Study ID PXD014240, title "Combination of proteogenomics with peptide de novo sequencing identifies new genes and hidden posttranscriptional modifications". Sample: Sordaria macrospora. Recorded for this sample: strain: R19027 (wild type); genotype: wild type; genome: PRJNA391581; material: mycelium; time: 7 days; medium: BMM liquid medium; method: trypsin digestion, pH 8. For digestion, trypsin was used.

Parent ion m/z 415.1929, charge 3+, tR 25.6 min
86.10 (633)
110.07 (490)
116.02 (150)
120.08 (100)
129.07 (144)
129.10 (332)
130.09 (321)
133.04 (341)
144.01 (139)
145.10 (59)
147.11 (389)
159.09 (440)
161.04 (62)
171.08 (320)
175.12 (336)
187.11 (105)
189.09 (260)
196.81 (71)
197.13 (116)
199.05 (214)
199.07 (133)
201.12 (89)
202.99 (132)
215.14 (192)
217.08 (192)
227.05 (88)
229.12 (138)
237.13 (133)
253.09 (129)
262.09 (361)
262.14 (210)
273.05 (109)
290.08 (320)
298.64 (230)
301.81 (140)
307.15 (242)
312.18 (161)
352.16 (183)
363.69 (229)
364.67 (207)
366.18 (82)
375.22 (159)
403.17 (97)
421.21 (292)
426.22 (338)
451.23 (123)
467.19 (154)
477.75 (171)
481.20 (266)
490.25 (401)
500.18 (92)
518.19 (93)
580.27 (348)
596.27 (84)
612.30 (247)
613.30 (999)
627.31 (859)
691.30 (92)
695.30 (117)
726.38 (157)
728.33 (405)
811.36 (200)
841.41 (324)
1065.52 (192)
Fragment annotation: {"y1": 147.11, "y2": 262.14, "y3": 375.22, "y4": 490.25, "y5": 627.31, "y6": 726.38, "y6^2+": 363.69, "y7": 841.41, "y7^2+": 421.21, "y8^2+": 477.75, "b2": 290.08, "b3": 403.17, "b4": 518.19, "y1-H2O": 129.10, "y1-NH3": 130.09, "y9-H2O": 1065.52, "b4-H2O": 500.18, "a1": 133.04, "a2": 262.09, "int ID-CO": 201.12, "int ID": 229.12, "int VH": 237.13, "int HD": 253.09, "int DVH": 352.16, "int HDI": 366.18, "int DVHD": 467.19, "int HDID": 481.20, "immonium L/I": 86.10, "immonium H": 110.07}
Putative peptide: C[Carbamidomethyl]EIDVHDIDK
Est. probability: 99%
Not ruled out: nothing close
Calculated mass: 1242.5551 Da
Precursor error: +1.5 ppm
Intensity explained: 51%
Backbone bonds with an ion: 8 of 9
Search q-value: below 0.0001
Neutral mass: 1242.557 Da
Specificity: one end was not made by the enzyme
Stretches of unproven order: C1-E2